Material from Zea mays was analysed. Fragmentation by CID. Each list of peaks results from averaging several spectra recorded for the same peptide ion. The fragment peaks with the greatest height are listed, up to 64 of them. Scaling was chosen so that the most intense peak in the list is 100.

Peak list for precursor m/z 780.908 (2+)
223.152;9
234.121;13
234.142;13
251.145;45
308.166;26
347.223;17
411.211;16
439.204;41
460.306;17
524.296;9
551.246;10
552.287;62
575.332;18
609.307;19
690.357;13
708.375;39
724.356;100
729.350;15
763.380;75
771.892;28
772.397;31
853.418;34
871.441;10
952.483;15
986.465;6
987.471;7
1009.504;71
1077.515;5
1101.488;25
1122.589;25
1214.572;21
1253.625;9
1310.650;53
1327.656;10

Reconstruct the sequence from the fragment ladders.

A precursor at m/z 780.908 with charge 2+ means a neutral mass of 1559.801 Da.

Beginning at water plus a proton (19.018), read the y ions from the C-terminus:
y2 234.142: +215.124 = a mass that would fit K + S
y3 347.223: +113.081 = L/I
y4 460.306: +113.083 = L/I
y5 575.332: +115.026 = D
y6 690.357: +115.025 = D
y7 853.418: +163.061 = Y
y8 952.483: +99.065 = V
y9 1009.504: +57.021 = G
y10 1122.589: +113.085 = L/I
y11 1253.625: +131.036 = M
y12 1310.650: +57.025 = G
Remainder from the last y ion to MH+: 250.16 = a mass that would fit H + L/I

Beginning at a proton (1.007), read the b ions from the N-terminus:
b2 251.145: +250.138 = a mass that would fit H + L/I
b3 308.166: +57.021 = G
b4 439.204: +131.038 = M
b5 552.287: +113.083 = L/I
b6 609.307: +57.020 = G
b7 708.375: +99.068 = V
b8 871.441: +163.066 = Y
b9 986.465: +115.024 = D
b10 1101.488: +115.023 = D
b11 1214.572: +113.084 = L/I
b12 1327.656: +113.084 = L/I
From the last b ion to the whole peptide (MH+ - H2O): 215.14 = a mass that would fit K + S

Partial sequence: {250.138}GMLGVYDDLL{215.124}. L stands for leucine or isoleucine, which have the same mass.

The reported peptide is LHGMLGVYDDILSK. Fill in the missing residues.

The gap of 250.138 is LH, calculated 250.143.
The gap of 215.124 is SK, calculated 215.127.
Peptide mass: 1559.802 Da (calculated).

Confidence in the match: 0.99
Ions assigned:
mz,ion
724.36,y13++
1009.50,y9
552.29,b5
1310.65,y12
251.15,b2
439.20,b4
708.38,b7
853.42,y7
772.40,parent-H2O++ iso1
771.89,parent-H2O++
308.17,b3
1101.49,b10
1122.59,y10
1214.57,b11
609.31,b6
575.33,y5
347.22,y3
460.31,y4
411.21,a4
952.48,y8
690.36,y6
234.14,y2
551.25,b10++
1327.66,b12
871.44,b8
223.15,a2
1253.63,y11
524.30,a5
987.47,b9 iso1
986.47,b9